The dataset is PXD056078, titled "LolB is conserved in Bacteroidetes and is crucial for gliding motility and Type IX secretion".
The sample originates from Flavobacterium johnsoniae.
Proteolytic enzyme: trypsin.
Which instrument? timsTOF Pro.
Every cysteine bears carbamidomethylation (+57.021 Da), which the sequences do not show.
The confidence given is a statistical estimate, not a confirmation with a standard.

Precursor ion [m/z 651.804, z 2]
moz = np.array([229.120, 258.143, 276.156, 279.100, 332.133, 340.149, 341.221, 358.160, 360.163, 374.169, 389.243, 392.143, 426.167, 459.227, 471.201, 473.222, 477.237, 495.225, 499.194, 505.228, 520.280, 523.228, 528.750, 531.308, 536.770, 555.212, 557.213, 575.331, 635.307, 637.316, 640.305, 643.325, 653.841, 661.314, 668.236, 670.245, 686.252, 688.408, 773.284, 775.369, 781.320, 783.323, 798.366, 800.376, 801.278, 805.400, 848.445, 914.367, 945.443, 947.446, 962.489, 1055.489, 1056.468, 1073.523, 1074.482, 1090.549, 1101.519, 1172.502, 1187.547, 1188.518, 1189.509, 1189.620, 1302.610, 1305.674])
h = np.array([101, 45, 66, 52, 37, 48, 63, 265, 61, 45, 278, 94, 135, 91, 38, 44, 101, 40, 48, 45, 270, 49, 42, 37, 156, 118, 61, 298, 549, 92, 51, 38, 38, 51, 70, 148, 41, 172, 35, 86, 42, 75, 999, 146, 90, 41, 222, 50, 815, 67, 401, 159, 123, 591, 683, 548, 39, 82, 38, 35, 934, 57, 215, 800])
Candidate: IDQ[+0.9840]FYDMIEK [99%]
Mods: deamidation on Q3
Molecular formula: C59H87N11O20S
Calculated mass: 1301.5850 Da
Matched intensity: 53%
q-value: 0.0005
Neutral mass: 1301.593 Da
Stretches of unproven order: E9-K10
Annotation: b2+ at 229.120, y2-H2O+ at 258.143, y2+ at 276.156, internal YD at 279.100, b3-H2O+ at 340.149, b3+ at 358.160, y3+ at 389.243, internal DQ[+0.9840]F at 392.143, internal FYD at 426.167, y7++ at 473.222, a4+ at 477.237, b4+ at 505.228, y4+ at 520.280, internal DQ[+0.9840]FY at 555.212, y5+ at 635.307, b6+ at 783.323, y6+ at 798.366, b7+ at 914.367, y7+ at 945.443, y8-H2O+ at 1056.468, y8+ at 1074.482, y9-NH3+ at 1172.502, y9+ at 1189.509